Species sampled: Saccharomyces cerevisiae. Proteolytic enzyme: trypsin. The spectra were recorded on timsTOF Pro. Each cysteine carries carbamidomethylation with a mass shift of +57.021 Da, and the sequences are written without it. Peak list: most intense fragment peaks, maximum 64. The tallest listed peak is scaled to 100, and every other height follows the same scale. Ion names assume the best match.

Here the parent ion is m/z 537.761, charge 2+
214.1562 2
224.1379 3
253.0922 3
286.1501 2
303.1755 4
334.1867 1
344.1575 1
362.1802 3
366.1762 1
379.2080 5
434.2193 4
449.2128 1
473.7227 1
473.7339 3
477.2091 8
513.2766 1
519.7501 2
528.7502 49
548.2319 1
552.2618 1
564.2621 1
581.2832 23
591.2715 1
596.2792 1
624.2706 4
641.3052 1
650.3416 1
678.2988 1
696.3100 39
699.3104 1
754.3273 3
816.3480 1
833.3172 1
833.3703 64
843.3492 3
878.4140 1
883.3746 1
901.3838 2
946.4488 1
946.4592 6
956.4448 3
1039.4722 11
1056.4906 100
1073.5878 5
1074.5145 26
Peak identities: y2+ +QR 303.1755, y3+ +M 434.2193, y4+ +F 581.2832, y5+ +D 696.3100, y6+ +H 833.3703, y7+ +I 946.4592, y7++ 473.7339, b3+ +QIH 379.2080, b5+ +DF 641.3052, y2-NH3+ 286.1501, y4-NH3+ 564.2621, y5-H2O+ 678.2988, y6-NH3+ 816.3480, b2-H2O+ 224.1379, b3-NH3+ 362.1802, b4-NH3+ 477.2091, b5-NH3+ 624.2706, b6-H2O+ 754.3273, b7-NH3+ 883.3746, a2+ 214.1562, parent-H2O++ 528.7502, parent+ 1074.5145, HD internal 253.0922, IHD internal 366.1762
Suggested sequence: QIHDFMQR
Certainty: very strong, 99%
Theoretical neutral mass: 1073.5076 Da
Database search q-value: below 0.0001
Protein's organism: Saccharomyces cerevisiae